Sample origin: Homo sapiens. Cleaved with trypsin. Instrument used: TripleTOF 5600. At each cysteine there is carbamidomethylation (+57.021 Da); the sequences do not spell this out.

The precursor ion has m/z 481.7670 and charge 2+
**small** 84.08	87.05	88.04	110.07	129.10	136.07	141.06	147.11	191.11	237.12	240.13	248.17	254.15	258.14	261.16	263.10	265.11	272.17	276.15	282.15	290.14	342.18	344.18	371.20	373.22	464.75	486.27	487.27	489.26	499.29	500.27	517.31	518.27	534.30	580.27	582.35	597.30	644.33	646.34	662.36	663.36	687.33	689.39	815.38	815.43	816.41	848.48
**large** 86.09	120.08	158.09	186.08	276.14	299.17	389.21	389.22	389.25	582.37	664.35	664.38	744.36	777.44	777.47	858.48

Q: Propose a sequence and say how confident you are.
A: NAIFQLEK (confidence 99%)

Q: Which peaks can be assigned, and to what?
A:
m/z 84.08: Imm-K-NH3
m/z 86.09: Imm-L/I
m/z 120.08: Imm-F
m/z 129.10: y1-H2O
m/z 158.09: a2
m/z 186.08: b2
m/z 276.15: y2
m/z 282.15: b3-NH3
m/z 299.17: b3
m/z 389.22: y6++
m/z 389.25: y3
m/z 499.29: y4-H2O
m/z 500.27: y4-NH3
m/z 517.31: y4
m/z 664.38: y5
m/z 777.44: y6
m/z 848.48: y7